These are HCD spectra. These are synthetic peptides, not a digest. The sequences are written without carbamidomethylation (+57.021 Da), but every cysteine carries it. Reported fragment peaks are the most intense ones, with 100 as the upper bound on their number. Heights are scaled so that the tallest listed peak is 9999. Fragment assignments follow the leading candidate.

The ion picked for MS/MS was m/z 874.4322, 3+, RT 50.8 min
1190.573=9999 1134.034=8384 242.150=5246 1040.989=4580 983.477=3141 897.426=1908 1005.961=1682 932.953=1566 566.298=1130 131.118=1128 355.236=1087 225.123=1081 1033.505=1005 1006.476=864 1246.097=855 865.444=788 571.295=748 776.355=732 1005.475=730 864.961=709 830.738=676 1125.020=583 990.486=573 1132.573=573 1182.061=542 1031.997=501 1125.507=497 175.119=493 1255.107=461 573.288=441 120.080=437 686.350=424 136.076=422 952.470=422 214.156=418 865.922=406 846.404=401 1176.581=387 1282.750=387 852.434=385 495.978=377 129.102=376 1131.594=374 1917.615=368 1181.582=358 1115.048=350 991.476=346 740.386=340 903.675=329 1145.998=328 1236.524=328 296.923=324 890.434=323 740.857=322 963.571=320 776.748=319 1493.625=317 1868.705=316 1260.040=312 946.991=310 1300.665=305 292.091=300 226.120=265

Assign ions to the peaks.
- y1, 175.119
- y6, 776.355
- y8, 990.486
- y9, 1176.581
- y11++, 740.386
- y14++, 897.426
- y15++, 932.953
- y16++, 983.477
- y17++, 1040.989
- y18++, 1134.034
- y19++, 1190.573
- b2, 242.150
- b3, 355.236
- y17-H2O++, 1031.997
- y18-H2O++, 1125.020
- y19-H2O++, 1181.582
- y19-NH3++, 1182.061
- y20-NH3++, 1246.097
- b2-NH3, 225.123
- b10-NH3, 1125.507
- a2, 214.156
- Imm-F, 120.080
- Imm-Y, 136.076

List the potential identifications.
LQIWDTAGQERFWTITSSYYR
Match confidence: very strong, 99%